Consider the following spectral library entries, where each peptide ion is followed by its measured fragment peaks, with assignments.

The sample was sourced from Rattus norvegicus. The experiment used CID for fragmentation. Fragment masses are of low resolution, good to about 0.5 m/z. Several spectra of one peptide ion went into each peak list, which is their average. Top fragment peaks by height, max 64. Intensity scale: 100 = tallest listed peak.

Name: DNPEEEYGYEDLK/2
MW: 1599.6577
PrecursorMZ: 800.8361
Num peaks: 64
356.20 3
375.30 3 y3
439.30 2
504.30 5 y4
505.40 2 y4 isotope
568.30 2 b5-NH3
585.20 3 b5
667.30 6 y5
668.30 2 y5 isotope
677.30 5
686.30 100 y11 2+
687.50 50
697.20 5 b6-NH3
714.30 8 b6
715.30 3 b6 isotope
717.50 3
724.30 19 y6
725.40 6 y6 isotope
726.90 3
732.10 2
734.60 2
743.40 4 y12 2+
750.80 2
752.10 2
757.10 2
760.90 2
765.80 3
769.10 3
769.70 4
771.00 2
778.90 4
782.40 7
783.20 11
784.50 7
785.40 4
787.30 2
791.40 6
859.20 2 b7-H2O
860.40 4
877.30 9 b7
882.60 2
887.40 16 y7
888.40 4 y7 isotope
889.70 2
934.40 2 b8
950.80 3
956.70 2
1016.50 12 y8
1017.50 5 y8 isotope
1018.50 2
1056.00 2
1079.30 2 b9-H2O
1097.40 7 b9
1098.40 3 b9 isotope
1145.40 7 y9
1146.40 4 y9 isotope
1226.40 4 b10
1227.40 2 b10 isotope
1274.50 2 y10
1341.20 2
1371.50 7 y11
1372.60 4 y11 isotope
1454.50 3 b12
1455.40 3 b12 isotope
Posterior probability: 99%